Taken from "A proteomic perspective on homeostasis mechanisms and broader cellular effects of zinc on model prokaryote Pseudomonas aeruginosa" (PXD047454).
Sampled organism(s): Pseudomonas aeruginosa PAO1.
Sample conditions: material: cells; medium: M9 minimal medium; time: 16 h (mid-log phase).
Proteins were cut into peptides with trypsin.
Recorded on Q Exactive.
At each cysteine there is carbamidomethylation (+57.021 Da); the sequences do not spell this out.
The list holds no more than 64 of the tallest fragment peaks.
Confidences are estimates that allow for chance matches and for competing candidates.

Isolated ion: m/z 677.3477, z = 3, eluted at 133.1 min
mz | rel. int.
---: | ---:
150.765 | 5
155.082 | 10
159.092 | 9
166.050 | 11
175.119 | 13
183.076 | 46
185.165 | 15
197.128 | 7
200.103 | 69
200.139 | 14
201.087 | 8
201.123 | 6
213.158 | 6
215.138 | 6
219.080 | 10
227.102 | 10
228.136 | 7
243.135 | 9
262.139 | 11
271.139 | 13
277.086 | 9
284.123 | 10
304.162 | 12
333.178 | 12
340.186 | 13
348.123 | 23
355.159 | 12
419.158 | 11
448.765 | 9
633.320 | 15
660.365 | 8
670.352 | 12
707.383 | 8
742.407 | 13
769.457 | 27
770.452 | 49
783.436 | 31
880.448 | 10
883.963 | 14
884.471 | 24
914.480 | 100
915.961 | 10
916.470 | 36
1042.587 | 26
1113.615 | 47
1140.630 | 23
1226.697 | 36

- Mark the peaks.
  m/z 159.092: W immonium
m/z 183.076: b2-NH3
m/z 200.103: b2
m/z 200.139: internal AK
m/z 201.087: internal EA
m/z 215.138: internal EL-CO
m/z 219.080: internal AM(ox)
m/z 227.102: internal PE
m/z 243.135: internal EL
m/z 262.139: y2
m/z 271.139: b3
m/z 277.086: internal M(ox)E
m/z 333.178: y3
m/z 340.186: internal PEL
m/z 348.123: internal AM(ox)E
m/z 419.158: internal AM(ox)EA
m/z 742.407: y13++
m/z 880.448: y15++
m/z 883.963: y16-CH4SO++
m/z 884.471: y16-CH4SO++ iso1
m/z 914.480: y8
m/z 915.961: y16++
m/z 1113.615: y10
m/z 1226.697: y11

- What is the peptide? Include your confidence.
  AQAM(ox)EAWLAKPELLEADK (high, 99%)

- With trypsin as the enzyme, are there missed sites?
  None were missed.

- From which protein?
  Aconitate hydratase B (acnB, Q9I2V5), residues 648 to 665.

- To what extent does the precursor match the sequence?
  The m/z calculates to 677.3470, so the error is +1.1 ppm.

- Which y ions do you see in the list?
  y2, y3, y8, y10, y11, y13, y15 and y16.